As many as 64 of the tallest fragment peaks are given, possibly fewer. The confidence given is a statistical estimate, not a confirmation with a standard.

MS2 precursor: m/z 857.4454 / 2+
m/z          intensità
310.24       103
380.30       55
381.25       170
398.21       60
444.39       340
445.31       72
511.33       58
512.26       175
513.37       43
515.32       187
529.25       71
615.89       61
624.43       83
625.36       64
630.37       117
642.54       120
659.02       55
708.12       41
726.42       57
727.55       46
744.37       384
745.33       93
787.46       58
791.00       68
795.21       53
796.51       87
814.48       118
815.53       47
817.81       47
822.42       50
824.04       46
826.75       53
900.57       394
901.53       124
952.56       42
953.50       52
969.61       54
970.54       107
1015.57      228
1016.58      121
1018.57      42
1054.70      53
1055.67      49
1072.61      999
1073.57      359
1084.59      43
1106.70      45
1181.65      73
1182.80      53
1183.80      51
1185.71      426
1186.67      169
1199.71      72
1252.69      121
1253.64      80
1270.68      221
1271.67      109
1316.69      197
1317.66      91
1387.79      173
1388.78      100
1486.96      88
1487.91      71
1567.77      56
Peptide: QVVAMLGDGVNDAPSLK, very strong, 99%
Elemental formula: C73H124N20O25S
Calculated mass: 1712.8767 Da
Precursor error: -0.3 ppm
Explained intensity: 89%
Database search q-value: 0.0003
From protein: Cation-transporting P-type ATPase (pacL, Q601U0)
Residues: 604-620
Organism: Mesomycoplasma hyopneumoniae
Observed mass: 1712.876 Da
Order not shown by the fragments: Q1-V2, G9-V10, P14-L16
Annotation:
  310.24 b3-NH3
  380.30 b4-H2O
  381.25 b4-NH3
  398.21 b4
  444.39 y4
  445.31 y4 isotope
  511.33 b5-H2O
  512.26 b5-NH3
  513.37 b5-NH3 isotope
  515.32 y5
  529.25 b5
  624.43 b6-H2O
  630.37 y6
  642.54 b6
  659.02 y13²⁺
  726.42 y7-H2O
  744.37 y7
  745.33 y7 isotope
  796.51 b8-H2O
  814.48 b8
  815.53 b8 isotope
  900.57 y9
  901.53 y9 isotope
  952.56 b10-H2O
  953.50 b10-NH3
  970.54 b10
  1015.57 y10
  1016.58 y10 isotope
  1054.70 y11-H2O
  1072.61 y11
  1073.57 y11 isotope
  1084.59 b11
  1181.65 b12-H2O
  1182.80 b12-H2O isotope
  1185.71 y12
  1186.67 y12 isotope
  1199.71 b12
  1252.69 b13-H2O
  1270.68 b13
  1271.67 b13 isotope
  1316.69 y13
  1317.66 y13 isotope
  1387.79 y14
  1388.78 y14 isotope
  1486.96 y15
  1487.91 y15 isotope
  1567.77 b16

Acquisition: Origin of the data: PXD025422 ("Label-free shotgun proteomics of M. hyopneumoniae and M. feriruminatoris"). Species listed for the study: Mesomycoplasma hyopneumoniae 232 and Mycoplasma feriruminatoris. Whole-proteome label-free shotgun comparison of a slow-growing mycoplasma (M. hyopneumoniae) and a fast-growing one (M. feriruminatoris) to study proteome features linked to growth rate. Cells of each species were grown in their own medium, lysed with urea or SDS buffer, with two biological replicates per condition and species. The sample: strain: 232; material: cells; medium: Hayflick medium without glucose with 0.5% sodium pyruvate; time: 48 h growth. Proteins were digested with trypsin. MS2 spectra: CID, acquired on LTQ Orbitrap Velos. Expect fragment mass errors of up to 0.5 m/z.